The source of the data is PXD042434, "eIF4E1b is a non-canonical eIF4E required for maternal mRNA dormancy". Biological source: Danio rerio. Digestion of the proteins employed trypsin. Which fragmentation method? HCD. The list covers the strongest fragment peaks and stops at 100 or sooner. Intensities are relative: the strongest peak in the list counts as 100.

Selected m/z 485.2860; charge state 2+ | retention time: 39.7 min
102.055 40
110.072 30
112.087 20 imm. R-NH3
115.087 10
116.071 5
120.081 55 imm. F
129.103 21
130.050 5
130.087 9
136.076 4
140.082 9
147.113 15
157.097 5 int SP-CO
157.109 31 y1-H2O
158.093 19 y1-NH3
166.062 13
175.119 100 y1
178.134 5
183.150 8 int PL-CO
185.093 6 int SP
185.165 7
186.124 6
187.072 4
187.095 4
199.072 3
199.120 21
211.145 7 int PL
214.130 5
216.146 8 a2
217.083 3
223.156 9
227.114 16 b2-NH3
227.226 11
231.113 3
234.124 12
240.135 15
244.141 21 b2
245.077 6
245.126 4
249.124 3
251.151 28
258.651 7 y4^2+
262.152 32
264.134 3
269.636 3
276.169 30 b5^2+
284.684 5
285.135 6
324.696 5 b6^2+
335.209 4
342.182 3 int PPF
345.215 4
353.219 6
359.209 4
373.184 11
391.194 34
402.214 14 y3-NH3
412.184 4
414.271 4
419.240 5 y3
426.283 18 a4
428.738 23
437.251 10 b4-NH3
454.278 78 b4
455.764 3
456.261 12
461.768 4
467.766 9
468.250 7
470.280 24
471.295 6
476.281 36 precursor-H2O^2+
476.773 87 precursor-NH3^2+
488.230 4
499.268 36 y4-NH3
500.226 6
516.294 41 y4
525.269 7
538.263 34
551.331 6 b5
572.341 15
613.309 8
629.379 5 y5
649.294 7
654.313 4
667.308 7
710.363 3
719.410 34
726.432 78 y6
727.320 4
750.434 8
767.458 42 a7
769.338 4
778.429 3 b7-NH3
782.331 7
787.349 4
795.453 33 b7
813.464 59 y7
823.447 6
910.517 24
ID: RSPLPPFR
P(correct): 0.99
Calculated monoisotopic mass: 968.5556 Da; Mass error: +1.9 ppm; Matched intensity: 56%
Likely co-fragmented peptide: EKIDGEDEFESR/3 at m/z 485.22, with 262.152 (y2), 391.194 (y3), 538.263 (y4), 667.308 (y5), 782.331 (y6), 787.349 (b7)